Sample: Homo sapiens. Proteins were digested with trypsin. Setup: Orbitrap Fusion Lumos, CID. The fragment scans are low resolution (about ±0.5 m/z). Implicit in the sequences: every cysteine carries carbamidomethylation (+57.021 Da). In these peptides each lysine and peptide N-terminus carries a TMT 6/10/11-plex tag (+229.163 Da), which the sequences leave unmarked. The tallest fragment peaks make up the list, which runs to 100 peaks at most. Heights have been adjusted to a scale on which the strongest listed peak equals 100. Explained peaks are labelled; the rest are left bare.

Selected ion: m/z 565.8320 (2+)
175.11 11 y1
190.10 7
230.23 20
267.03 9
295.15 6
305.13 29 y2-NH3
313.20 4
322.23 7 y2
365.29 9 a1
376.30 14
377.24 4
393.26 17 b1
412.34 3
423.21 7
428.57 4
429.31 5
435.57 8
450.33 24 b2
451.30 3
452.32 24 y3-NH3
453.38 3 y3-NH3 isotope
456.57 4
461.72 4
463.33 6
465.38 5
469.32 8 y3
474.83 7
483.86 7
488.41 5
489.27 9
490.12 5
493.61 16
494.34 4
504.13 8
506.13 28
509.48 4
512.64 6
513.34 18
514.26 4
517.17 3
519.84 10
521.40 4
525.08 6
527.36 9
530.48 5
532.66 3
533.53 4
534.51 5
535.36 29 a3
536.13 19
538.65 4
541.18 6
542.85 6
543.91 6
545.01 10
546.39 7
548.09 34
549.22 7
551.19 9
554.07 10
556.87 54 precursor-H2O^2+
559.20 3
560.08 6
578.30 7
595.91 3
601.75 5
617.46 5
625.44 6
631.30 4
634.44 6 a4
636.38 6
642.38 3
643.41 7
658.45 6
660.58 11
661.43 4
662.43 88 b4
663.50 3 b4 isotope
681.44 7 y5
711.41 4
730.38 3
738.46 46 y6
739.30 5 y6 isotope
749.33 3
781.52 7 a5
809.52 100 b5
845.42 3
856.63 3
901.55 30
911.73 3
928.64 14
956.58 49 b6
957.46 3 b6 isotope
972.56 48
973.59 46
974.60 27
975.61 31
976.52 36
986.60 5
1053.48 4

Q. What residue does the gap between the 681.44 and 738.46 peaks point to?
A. Observed 57.02, residue mass 57.02, matched to glycine (G).

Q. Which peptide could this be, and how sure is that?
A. YGLVFFR
Posterior probability: 0.90

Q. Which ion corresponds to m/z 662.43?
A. m/z 662.43, ion b4, the first 4 residues (YGLV), charge 1+.

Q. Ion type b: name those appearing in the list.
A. b1, b2, b4, b5 and b6.

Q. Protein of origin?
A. Msx2-interacting protein (SPEN, Q96T58), residues 378 to 384.